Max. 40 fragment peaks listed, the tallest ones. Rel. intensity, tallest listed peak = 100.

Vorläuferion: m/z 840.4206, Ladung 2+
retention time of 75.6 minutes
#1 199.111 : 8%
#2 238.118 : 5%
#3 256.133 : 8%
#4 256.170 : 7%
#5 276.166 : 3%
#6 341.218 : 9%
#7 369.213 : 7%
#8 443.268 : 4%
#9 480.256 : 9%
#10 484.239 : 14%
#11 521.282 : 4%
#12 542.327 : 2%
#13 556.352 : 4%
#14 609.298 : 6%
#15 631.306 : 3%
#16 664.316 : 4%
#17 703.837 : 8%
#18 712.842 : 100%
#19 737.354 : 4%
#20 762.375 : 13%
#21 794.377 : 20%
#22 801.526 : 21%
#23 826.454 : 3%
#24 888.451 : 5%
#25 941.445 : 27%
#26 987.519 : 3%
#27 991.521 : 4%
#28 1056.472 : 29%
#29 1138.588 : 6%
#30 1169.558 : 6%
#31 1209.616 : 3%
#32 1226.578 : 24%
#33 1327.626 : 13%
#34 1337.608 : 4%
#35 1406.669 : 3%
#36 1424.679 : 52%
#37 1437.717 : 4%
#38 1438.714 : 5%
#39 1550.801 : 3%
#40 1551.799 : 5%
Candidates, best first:
1. [Carbamyl]-LVPTGLDFGQEGFTR [high, 99%]
Molecular formula: C75H114N20O24
Error: -2.9 ppm
Bonds covered: 12 of 14
Source protein: 28S rRNA (cytosine(4447)-C(5))-methyltransferase (NOP2, P46087)
Species: Homo sapiens
Precursor neutral mass: 1678.827 Da
What each peak is: 276.166 (y2) | 369.213 (internal PTGL) | 480.256 (y4) | 484.239 (internal PTGLD) | 609.298 (y5) | 631.306 (internal PTGLDF) | 664.316 (y12++) | 703.837 (y13-H2O++) | 712.842 (y13++) | 737.354 (y6) | 762.375 (y14++) | 794.377 (y7) | 941.445 (y8) | 1056.472 (y9) | 1169.558 (y10) | 1226.578 (y11) | 1327.626 (y12) | 1406.669 (y13-H2O) | 1424.679 (y13)

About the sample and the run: This sample is of Homo sapiens origin. Sample details: strain: BT-474; material: cultured breast cancer cells; extract: full proteome, hydrophilic strong anion exchange fractionation; fraction: 10. Proteolysis: trypsin. Precursor fragmentation: HCD.